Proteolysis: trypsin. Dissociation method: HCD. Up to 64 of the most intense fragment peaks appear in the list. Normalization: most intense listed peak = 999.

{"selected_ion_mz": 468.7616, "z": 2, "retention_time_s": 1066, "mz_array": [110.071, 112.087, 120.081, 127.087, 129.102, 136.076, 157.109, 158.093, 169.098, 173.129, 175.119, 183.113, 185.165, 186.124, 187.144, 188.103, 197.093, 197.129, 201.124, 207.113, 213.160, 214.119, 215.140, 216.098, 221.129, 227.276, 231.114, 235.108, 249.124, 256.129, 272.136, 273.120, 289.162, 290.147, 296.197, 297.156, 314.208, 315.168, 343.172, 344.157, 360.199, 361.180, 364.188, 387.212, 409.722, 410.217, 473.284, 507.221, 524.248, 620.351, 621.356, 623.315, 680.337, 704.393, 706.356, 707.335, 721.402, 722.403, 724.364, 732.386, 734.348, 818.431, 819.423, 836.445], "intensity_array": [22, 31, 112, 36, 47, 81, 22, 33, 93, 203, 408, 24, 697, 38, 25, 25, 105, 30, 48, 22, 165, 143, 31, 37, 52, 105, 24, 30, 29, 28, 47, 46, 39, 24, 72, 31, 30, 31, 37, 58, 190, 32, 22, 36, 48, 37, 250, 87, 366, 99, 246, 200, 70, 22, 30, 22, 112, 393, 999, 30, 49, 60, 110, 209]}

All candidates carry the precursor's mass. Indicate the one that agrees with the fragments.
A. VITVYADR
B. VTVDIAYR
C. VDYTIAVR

Select A (VITVYADR). Matches (b and y ions) = 8 for A, 2 for B and 1 for C.

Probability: 99%
Peak assignments: 175.119 y1; 290.147 y2; 361.180 y3; 524.248 y4; 623.315 y5; 724.364 y6; 213.160 b2; 314.208 b3; 157.109 y1-H2O; 158.093 y1-NH3; 272.136 y2-H2O; 273.120 y2-NH3; 343.172 y3-H2O; 344.157 y3-NH3; 507.221 y4-NH3; 706.356 y6-H2O; 707.335 y6-NH3; 296.197 b3-H2O; 185.165 a2; 173.129 TV-CO internal; 183.113 TV-H2O internal; 187.144 IT-CO internal; 197.129 IT-H2O internal; 201.124 TV internal; 207.113 YA-CO internal; 215.140 IT internal; 235.108 YA internal; 364.188 TVY internal; 112.087 imm. R-NH3; 136.076 imm. Y